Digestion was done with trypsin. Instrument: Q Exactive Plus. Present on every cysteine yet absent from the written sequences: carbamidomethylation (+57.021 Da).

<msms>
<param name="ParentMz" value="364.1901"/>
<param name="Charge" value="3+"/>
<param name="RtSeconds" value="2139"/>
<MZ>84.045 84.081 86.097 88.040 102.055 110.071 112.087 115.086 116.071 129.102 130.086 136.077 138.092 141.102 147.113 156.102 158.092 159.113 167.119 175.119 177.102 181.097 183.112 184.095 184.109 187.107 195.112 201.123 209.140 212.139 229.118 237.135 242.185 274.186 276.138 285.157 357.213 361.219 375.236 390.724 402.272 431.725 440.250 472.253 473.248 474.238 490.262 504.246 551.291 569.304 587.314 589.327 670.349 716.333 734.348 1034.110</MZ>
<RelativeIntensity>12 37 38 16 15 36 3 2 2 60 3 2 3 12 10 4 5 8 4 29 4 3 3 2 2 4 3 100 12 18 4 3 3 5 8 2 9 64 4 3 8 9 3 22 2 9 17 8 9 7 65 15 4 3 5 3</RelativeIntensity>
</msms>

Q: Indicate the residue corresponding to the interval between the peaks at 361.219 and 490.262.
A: The residue mass of glutamate (E) is 129.043, which matches the gap of 129.043.

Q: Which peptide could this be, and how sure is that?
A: DLKM[+15.9949]PESVR
Probability: 99%

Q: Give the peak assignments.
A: a2 (201.123); y5 (587.314); y3 (361.219); Imm-L/I (86.097); Imm-K-NH3 (84.081); y1 (175.119); y4-H2O (472.253); y4 (490.262); a1 (88.040); Imm-E (102.055); Imm-E-H2O (84.045); y7++ (431.725); b3 (357.213); internal KM[+15.9949] (276.138); internal SV-CO (159.113); b4 (504.246); y5-H2O (569.304); y2 (274.186); y6 (734.348); y1-NH3 (158.092); y6-CH4SO (670.349); internal SV (187.107); b2 (229.118); b4-CH4SO (440.250); y6-H2O (716.333); internal LK (242.185); Imm-R-NH3 (112.087); y5-H2O++ (285.157)

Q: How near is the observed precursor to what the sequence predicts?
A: The calculated m/z equals 364.1902; accordingly, the error equals -0.3 ppm.

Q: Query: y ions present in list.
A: y1, y2, y3, y4, y5, y6 and y7.

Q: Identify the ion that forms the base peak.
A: m/z: 201.123 | Ion: a2 | Description: the first 2 residues (DL), charge 1+, minus CO